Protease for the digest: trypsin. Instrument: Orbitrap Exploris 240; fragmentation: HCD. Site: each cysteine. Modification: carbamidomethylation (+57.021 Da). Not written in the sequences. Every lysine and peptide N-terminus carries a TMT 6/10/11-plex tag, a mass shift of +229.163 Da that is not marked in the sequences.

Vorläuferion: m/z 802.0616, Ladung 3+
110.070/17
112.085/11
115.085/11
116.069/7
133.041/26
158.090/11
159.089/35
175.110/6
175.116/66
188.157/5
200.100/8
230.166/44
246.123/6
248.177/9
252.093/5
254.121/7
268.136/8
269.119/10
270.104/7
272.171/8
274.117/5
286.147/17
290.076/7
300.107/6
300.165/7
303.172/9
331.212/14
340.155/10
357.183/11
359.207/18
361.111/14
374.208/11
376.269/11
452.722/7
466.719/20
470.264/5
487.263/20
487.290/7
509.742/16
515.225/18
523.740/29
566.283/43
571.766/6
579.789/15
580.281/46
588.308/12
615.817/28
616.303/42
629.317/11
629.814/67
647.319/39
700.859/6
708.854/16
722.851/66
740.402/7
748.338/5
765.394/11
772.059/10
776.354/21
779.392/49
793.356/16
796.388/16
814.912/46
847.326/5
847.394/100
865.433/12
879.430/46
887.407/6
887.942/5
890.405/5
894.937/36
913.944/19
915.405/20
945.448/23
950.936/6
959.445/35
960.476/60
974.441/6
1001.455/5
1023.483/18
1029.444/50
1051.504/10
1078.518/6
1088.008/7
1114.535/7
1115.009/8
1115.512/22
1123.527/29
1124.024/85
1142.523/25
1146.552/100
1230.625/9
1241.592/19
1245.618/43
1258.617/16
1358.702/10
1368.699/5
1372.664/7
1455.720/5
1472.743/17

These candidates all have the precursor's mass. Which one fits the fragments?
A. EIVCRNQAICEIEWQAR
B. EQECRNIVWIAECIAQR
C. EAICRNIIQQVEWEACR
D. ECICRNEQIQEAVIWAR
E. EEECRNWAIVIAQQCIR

B

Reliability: 99%
Peak identities: 112.085 immonium R-NH3, 133.041 immonium C(cam), 158.090 y1-NH3, 159.089 immonium W, 175.116 y1, 200.100 int AQ, 230.166 intact tag, 246.123 int CI-CO, 272.171 int WI-CO, 274.117 int CI, 286.147 y2-NH3, 290.076 int EC, 300.165 int WI, 303.172 y2, 331.212 a1, 357.183 y3-NH3, 359.207 b1, 361.111 int AEC, 374.208 y3, 466.719 b5(2+), 470.264 y4-NH3, 487.263 b2, 487.290 y4, 515.225 b6-NH3(2+), 523.740 b6(2+), 571.766 b7-NH3(2+), 580.281 b7(2+), 588.308 a3, 616.303 b3, 629.814 b8(2+), 647.319 y5, 722.851 b9(2+), 776.354 y6, 779.392 b10(2+), 796.388 parent-NH3(3+), 814.912 b11(2+), 847.394 y7, 879.430 b12(2+), 894.937 y14(2+), 915.405 b5-NH3, 950.936 b13-NH3(2+), 959.445 b13(2+), 960.476 y8, 1023.483 y16(2+), 1029.444 b6-NH3, 1051.504 b15(2+), 1142.523 b7-NH3, 1146.552 y9, 1230.625 a8, 1241.592 b8-NH3, 1245.618 y10, 1258.617 b8, 1358.702 y11, 1455.720 y12-NH3, 1472.743 y12